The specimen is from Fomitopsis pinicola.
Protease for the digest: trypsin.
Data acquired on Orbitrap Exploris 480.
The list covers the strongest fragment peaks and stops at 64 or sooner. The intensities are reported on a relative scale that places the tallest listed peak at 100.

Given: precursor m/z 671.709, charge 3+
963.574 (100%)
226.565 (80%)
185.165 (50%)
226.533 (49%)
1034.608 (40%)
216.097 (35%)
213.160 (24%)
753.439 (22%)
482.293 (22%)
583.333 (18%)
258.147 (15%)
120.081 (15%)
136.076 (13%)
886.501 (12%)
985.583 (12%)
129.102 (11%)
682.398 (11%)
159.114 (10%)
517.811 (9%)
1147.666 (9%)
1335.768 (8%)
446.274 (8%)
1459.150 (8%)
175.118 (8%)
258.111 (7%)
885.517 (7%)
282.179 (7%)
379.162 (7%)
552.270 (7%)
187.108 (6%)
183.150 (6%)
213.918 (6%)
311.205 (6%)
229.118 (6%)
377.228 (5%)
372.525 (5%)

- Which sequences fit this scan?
  1. IVSQYSSTLAPIAVHAVTR - 0.99

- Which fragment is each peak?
  - imm. Y, 136.08
- internal VS-CO, 159.11
- y1, 175.12
- a2, 185.17
- internal VS, 187.11
- b2, 213.16
- internal SQ, 216.10
- b3-H2O, 282.18
- y7++, 377.23
- internal SQY, 379.16
- y4, 446.27
- y9++, 482.29
- y10++, 517.81
- y5, 583.33
- y6, 682.40
- y7, 753.44
- y9, 963.57
- y10, 1034.61
- y13, 1335.77

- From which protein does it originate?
  T-complex protein 1 subunit delta (FOMPIDRAFT_1132484, S8DW79, Fomitopsis schrenkii), residues 147 to 165.